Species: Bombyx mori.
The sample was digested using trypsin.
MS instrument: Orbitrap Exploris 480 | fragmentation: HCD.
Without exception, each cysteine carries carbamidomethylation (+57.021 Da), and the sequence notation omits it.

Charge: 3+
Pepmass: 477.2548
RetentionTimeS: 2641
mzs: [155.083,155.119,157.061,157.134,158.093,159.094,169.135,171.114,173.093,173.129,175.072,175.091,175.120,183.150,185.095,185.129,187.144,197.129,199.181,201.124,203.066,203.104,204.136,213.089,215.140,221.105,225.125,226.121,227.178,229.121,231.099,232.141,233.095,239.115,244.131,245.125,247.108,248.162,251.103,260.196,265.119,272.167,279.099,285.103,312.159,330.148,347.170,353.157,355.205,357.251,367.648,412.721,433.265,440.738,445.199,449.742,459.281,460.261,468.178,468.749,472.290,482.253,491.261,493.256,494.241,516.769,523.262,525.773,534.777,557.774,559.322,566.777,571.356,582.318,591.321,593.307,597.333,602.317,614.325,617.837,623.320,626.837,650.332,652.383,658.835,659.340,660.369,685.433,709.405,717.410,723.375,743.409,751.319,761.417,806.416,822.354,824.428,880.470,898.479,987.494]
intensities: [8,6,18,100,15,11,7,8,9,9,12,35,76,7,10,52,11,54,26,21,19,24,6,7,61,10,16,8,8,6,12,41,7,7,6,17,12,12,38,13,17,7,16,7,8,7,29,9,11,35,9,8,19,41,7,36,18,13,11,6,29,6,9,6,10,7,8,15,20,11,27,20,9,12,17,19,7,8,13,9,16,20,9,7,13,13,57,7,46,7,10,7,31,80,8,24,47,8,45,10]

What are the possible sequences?
LALSM(+15.99)HTTSPTVR (almost certain)

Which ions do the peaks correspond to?
157.134: a2, 158.093: y1-NH3, 175.120: y1, 185.129: b2, 440.738: y8-H2O++, 449.742: y8++, 472.290: y4, 491.261: y9-CH4SO++, 523.262: y9++, 534.777: y10-CH4SO++, 557.774: y10-H2O++, 559.322: y5, 566.777: y10++, 591.321: y11-CH4SO++, 623.320: y11++, 626.837: y12-CH4SO++, 658.835: y12++, 659.340: y12++ 13C, 660.369: y6, 743.409: y7-H2O, 761.417: y7, 880.470: y8-H2O, 898.479: y8
Likely interfering peptide: ELSDYDGGTHPLK, charge 3, m/z 477.90; its peaks: 260.196: y2, 357.251: y3, 652.383: y6, 709.405: y7, 824.428: y8, 987.494: y9